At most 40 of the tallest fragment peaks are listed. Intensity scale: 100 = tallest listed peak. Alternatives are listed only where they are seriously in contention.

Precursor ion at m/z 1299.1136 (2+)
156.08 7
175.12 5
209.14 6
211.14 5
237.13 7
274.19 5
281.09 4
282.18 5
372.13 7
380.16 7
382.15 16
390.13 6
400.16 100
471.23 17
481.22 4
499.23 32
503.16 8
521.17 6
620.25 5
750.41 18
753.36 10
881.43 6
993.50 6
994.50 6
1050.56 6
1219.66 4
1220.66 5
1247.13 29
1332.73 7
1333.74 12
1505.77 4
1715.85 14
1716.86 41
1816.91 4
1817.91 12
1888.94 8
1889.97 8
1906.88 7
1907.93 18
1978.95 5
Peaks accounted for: {"175.12": "y(1)", "372.13": "b(3)-H2O", "390.13": "b(3)", "503.16": "b(4)-H2O", "521.17": "b(4)", "620.25": "b(5)", "753.36": "y(7)", "881.43": "y(8)", "994.50": "y(9)", "1888.94": "y(18)-H2O"}
Peptide: [+42.0106]-MESMVAPGEVLMSQAIQPAHADSR [90%]
Elemental formula: C108H177N31O37S3; Calculated monoisotopic mass: 2596.2084 Da; Bonds covered: 7 of 23; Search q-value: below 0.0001; Species: Mus musculus; Precursor neutral mass: 2596.213 Da; Residues whose order the peaks leave open: M1-S3, A6-A15, P18-S23

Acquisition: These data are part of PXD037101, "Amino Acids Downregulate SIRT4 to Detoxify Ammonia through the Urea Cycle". Sampled organism(s): Mus musculus. Conditions of this sample: material: liver; extract: carbamyl-lysine peptide immunoenrichment. Peptides were generated by digestion with trypsin. Acquisition details: instrument Orbitrap Fusion Lumos, fragmentation HCD.